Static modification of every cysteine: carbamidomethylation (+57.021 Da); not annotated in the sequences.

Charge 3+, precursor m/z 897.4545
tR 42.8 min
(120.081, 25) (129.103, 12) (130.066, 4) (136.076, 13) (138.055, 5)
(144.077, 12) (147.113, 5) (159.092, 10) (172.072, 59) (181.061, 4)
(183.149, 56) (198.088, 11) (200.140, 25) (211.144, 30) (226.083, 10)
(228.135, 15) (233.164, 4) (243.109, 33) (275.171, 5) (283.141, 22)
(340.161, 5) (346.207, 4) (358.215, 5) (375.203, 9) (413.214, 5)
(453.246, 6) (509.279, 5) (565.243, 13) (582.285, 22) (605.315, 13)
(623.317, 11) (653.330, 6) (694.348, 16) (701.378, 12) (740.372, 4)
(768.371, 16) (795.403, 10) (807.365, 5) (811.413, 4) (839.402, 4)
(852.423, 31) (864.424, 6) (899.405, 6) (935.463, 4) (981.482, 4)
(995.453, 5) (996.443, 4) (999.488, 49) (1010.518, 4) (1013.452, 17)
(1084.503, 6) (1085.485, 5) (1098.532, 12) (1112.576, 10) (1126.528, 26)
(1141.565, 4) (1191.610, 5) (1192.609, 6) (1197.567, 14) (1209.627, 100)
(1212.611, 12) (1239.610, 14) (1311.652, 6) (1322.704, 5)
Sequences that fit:
1) (carb)-QAPGQGLEWMGGIIPIFGTANYAQK (high)
Formula: C122H184N32O35S
Calculated mass: 2689.3323 Da
Precursor mass error: +3.5 ppm
Intensity explained: 71%
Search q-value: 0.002
Order not fixed by the main ion series: G4-I13
Marked peaks: 147.113 [y1] | 275.171 [y2] | 346.207 [y3] | 509.279 [y4] | 623.317 [y5] | 694.348 [y6] | 795.403 [y7] | 852.423 [y8] | 999.488 [y9] | 1112.576 [y10] | 1209.627 [y11] | 605.315 [y11++] | 1322.704 [y12] | 172.072 [b1] | 243.109 [b2] | 340.161 [b3] | 129.103 [y1-H2O] | 981.482 [y9-H2O] | 1191.610 [y11-H2O] | 1192.609 [y11-NH3] | 226.083 [b2-NH3] | 565.243 [b6-NH3] | 807.365 [b8-NH3] | 144.077 [a1] | 183.149 [internal-IP-CO] | 211.144 [internal-IP] | 228.135 [internal-GGI] | 283.141 [internal-PGQ] | 358.215 [internal-PIF] | 453.246 [internal-PGQGL] | 582.285 [internal-PGQGLE] | 120.081 [immonium F] | 136.076 [immonium Y] | 159.092 [immonium W]

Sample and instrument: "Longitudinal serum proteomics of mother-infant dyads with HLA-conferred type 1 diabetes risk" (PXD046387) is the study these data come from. In terms of species, the sample is from Homo sapiens. Experimental condition: material: serum; clinical group: HLA-conferred type 1 diabetes risk. Digestion enzyme: trypsin. For these measurements the instrument was Q Exactive HF and fragmentation was done by HCD.